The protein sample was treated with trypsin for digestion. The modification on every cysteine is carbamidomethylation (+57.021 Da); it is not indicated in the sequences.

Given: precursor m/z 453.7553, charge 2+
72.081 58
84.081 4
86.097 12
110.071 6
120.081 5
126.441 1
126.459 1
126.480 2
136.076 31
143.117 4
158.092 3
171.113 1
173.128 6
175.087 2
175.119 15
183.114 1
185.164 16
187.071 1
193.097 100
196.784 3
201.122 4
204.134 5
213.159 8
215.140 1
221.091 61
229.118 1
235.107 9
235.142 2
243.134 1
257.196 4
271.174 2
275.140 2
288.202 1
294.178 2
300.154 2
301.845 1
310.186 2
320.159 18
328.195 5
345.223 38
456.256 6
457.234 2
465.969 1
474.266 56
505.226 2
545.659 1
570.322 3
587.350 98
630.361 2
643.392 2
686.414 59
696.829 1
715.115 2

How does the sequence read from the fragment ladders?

The precursor ion (m/z 453.7553, charge 2+) has a neutral mass of 905.496 Da.

y series | from C-terminus | start H2O + H+ (19.018):
y1 175.119: +156.101 = R
y2 288.202: +113.083 = L/I
y3 345.223: +57.021 = G
y4 474.266: +129.043 = E
y5 587.350: +113.084 = L/I
y6 686.414: +99.064 = V
End of the y ladder to MH+: 220.09 = a mass that would fit G + Y

From the N-terminus, the b series, with one proton (1.007) as its origin:
b2 221.091: +220.084 = a mass that would fit G + Y
b3 320.159: +99.068 = V

These singly charged ions give only part of the sequence: <gap 220.084>VLEGLR. L is written for L/I.

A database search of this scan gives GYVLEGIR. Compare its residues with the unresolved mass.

GY accounts for the 220.084 gap (calc. 220.085).
Total: 905.497 Da calculated, 905.496 Da from the precursor.

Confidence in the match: very strong
Interpreted peaks: 72.081 -> immonium V, 86.097 -> immonium L/I, 136.076 -> immonium Y, 143.117 -> int GI-CO, 158.092 -> y1-NH3, 171.113 -> int GI, 175.119 -> y1, 185.164 -> int VL-CO, 187.071 -> int EG, 193.097 -> a2, 213.159 -> int VL, 215.140 -> int LE-CO, 221.091 -> b2, 243.134 -> int LE, 271.174 -> y2-NH3, 288.202 -> y2, 294.178 -> y5^2, 300.154 -> int LEG, 320.159 -> b3, 328.195 -> y3-NH3, 345.223 -> y3, 456.256 -> y4-H2O, 457.234 -> y4-NH3, 474.266 -> y4, 570.322 -> y5-NH3, 587.350 -> y5, 686.414 -> y6